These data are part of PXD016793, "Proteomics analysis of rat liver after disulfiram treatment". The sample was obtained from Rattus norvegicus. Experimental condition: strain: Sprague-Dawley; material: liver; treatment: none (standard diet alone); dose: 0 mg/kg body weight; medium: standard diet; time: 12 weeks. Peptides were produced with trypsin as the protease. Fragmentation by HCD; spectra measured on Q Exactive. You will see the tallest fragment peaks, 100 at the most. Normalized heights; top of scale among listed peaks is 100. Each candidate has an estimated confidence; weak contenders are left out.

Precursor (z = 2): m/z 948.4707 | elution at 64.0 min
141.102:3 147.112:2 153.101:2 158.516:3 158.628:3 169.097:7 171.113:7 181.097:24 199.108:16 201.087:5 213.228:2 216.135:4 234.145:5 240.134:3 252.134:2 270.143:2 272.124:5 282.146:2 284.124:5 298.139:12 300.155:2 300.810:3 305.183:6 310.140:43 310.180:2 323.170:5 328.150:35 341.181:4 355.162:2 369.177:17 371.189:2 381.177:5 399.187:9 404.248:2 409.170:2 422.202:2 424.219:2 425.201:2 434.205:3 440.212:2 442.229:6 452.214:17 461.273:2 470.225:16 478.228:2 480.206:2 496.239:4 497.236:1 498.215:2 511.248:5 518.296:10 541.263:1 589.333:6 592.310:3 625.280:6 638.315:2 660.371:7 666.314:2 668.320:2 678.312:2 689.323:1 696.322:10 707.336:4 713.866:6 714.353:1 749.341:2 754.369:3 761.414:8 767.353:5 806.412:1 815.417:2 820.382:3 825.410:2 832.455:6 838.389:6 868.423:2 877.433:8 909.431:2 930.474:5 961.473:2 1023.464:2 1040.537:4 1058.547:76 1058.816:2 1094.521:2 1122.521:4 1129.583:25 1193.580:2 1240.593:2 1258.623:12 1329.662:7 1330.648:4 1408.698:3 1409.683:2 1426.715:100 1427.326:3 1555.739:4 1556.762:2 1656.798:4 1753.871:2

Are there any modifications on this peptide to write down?
No, none to report.

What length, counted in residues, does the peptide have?
Its length is 21 residues.

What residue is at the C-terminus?
K, lysine.

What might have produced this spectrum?
AAPTEPAEAPEATAAGGVASK
Estimated confidence: 0.99

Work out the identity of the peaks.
[(141.10, "internal-AP-CO"), (147.11, "y1"), (169.10, "internal-AP"), (171.11, "internal-VA"), (181.10, "internal-PT-H2O"), (199.11, "internal-PT"), (201.09, "internal-AE"), (216.14, "y2-H2O"), (234.15, "y2"), (240.13, "b3"), (252.13, "internal-APT-H2O"), (270.14, "internal-APT"), (272.12, "internal-AEA"), (298.14, "internal-EPA"), (305.18, "y3"), (310.14, "internal-PTE-H2O"), (323.17, "b4-H2O"), (328.15, "internal-PTE"), (341.18, "b4"), (369.18, "internal-PAEA"), (399.19, "internal-APTE"), (404.25, "y4"), (425.20, "internal-PTEP"), (442.23, "a5"), (452.21, "b5-H2O"), (461.27, "y5"), (470.23, "b5"), (496.24, "internal-PTEPA"), (518.30, "y6"), (541.26, "internal-PEATAA"), (589.33, "y7"), (625.28, "internal-PTEPAE"), (638.32, "b7"), (660.37, "y8"), (713.87, "y16(2+)"), (749.34, "b8-H2O"), (761.41, "y9"), (767.35, "b8"), (815.42, "y10-NH3"), (820.38, "b9-H2O"), (832.46, "y10"), (838.39, "b9"), (868.42, "y19-H2O(2+)"), (877.43, "y19(2+)"), (1040.54, "y12-H2O"), (1058.55, "y12"), (1129.58, "y13"), (1258.62, "y14"), (1329.66, "y15"), (1408.70, "y16-H2O"), (1409.68, "y16-NH3"), (1426.72, "y16"), (1555.74, "y17"), (1656.80, "y18"), (1753.87, "y19")]

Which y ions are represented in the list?
y1, y2, y3, y4, y5, y6, y7, y8, y9, y10, y12, y13, y14, y15, y16, y17, y18 and y19.

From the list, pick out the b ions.
b3, b4, b5, b7, b8 and b9.

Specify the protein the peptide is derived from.
Triokinase/FMN cyclase (Tkfc, Q4KLZ6), residues 352 to 372.